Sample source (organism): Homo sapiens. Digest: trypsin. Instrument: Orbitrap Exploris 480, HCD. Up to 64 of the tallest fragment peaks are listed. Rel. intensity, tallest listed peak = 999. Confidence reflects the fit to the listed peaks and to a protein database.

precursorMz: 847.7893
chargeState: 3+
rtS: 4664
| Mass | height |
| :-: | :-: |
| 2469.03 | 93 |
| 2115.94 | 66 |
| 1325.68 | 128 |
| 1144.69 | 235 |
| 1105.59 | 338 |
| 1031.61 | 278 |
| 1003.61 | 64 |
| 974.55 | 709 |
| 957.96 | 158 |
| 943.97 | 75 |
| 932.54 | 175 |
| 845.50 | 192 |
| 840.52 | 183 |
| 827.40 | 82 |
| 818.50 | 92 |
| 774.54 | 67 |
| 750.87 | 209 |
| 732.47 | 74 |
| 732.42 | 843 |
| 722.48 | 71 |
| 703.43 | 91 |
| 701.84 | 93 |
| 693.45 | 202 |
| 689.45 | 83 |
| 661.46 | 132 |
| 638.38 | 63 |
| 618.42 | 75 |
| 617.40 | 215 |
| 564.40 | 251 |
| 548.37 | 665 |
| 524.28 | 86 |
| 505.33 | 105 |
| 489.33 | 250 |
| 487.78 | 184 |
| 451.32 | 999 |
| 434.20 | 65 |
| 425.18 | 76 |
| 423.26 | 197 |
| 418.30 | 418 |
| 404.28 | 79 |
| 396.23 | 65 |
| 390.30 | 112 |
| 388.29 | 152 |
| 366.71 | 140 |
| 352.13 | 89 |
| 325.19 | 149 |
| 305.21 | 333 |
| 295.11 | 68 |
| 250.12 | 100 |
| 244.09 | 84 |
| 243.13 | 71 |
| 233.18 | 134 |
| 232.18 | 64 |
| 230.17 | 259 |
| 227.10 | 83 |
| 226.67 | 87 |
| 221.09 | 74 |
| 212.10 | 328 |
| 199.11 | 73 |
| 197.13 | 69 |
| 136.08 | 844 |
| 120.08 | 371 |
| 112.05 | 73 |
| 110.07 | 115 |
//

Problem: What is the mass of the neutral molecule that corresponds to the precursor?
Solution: It is 2540.346 Da, since (m/z − 1.00728) × 3 gives that value.

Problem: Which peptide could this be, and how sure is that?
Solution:
1. [TMTpro]-IAQDLEMYGVNYFEIK[TMTpro] 99%

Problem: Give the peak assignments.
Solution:
451.32	y1
564.40	y2
693.45	y3
840.52	y4
418.30	b1
489.33	b2
617.40	b3
732.42	b4
845.50	b5
974.55	b6
1105.59	b7
1325.68	b9
390.30	a1
221.09	internal YG
243.13	internal LE
244.09	internal QD
295.11	internal MY
352.13	internal MYG
425.18	internal NYF
434.20	internal YGVN
120.08	Imm-F
136.08	Imm-Y
305.21	whole tag

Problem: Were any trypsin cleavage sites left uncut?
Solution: None were missed.

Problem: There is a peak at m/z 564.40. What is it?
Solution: m/z 564.40 is assigned as y2, that is, the last 2 residues (IK), charge 1+.

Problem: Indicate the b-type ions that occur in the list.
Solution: b1, b2, b3, b4, b5, b6, b7 and b9.

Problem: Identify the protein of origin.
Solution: Radixin (RDX, P35241), residues 194 to 209.